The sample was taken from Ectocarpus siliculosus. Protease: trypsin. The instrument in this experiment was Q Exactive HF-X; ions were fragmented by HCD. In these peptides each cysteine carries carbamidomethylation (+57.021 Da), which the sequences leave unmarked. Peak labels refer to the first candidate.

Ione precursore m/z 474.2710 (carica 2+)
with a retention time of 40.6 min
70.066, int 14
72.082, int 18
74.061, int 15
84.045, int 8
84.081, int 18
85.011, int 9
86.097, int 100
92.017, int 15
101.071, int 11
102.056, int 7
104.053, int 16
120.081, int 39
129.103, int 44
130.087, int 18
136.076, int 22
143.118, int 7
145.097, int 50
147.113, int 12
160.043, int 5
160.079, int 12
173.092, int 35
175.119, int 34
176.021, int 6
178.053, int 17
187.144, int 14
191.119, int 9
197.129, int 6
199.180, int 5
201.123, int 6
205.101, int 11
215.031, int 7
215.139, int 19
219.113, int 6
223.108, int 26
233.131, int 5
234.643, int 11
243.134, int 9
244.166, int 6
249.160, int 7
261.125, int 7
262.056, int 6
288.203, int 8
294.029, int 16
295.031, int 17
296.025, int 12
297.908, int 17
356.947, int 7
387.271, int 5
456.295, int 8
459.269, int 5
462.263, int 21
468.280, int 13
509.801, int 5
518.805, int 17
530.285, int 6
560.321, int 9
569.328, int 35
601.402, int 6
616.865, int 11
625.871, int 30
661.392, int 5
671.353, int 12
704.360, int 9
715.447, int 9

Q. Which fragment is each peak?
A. 175.119 is y(1), 288.203 is y(2), 387.271 is y(3), 601.402 is y(5), 715.447 is y(6), 205.101 is a(2), 72.082 is imm(V), 74.061 is imm(T), 86.097 is imm(L/I), 104.053 is imm(M)

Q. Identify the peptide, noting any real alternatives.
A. {"MTNTIVIR": "99%"}

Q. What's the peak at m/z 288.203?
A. At m/z 288.203 the ion is y(2), which denotes the last 2 residues (IR), charge 1+.